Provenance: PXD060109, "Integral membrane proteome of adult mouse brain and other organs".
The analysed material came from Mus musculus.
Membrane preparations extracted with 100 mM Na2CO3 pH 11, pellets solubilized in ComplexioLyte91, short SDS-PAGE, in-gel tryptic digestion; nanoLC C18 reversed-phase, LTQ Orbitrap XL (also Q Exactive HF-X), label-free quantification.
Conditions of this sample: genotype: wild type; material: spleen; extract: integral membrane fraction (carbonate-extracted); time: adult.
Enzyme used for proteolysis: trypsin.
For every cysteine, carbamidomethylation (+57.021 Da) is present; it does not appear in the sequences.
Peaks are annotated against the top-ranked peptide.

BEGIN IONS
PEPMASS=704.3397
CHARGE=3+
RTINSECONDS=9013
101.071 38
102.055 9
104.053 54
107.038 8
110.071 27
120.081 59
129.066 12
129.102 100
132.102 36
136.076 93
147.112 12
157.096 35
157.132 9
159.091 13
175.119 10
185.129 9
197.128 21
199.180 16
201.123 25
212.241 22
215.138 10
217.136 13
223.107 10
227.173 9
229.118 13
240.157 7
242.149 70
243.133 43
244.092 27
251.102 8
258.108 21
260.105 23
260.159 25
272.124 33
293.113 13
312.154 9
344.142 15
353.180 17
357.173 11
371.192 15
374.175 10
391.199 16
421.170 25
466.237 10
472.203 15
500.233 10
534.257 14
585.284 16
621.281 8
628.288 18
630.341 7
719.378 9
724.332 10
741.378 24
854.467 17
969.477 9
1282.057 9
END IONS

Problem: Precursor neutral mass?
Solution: 2109.997 Da, where the mass equals 3 times (m/z − 1.00728).

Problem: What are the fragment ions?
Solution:
132.102: y1+ +L
260.159: y2+ +Q
391.199: y3+ +M
157.096: b2+ +GV
272.124: b3+ +D
500.233: b5+ +LD
628.288: b6+ +Q
741.378: b7+ +L
854.467: b8+ +L
969.477: b9+ +D
242.149: y2-H2O+
243.133: y2-NH3+
374.175: y3-NH3+
129.102: a2+
199.180: internal-LL-CO
201.123: internal-DL-CO
223.107: internal-SY-CO
227.173: internal-LL
229.118: internal-DL
244.092: internal-DQ
251.102: internal-SY
258.108: internal-EQ
260.105: internal-MQ
293.113: internal-YE
344.142: internal-DLD
353.180: internal-EQL-H2O
357.173: internal-LDQ
371.192: internal-EQL
421.170: internal-YEQ
472.203: internal-DLDQ
534.257: internal-YEQL
101.071: imm(Q)
102.055: imm(E)
104.053: imm(M)
136.076: imm(Y)

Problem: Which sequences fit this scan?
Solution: GVDLDQLLDMSYEQLMQL
Certainty: 99%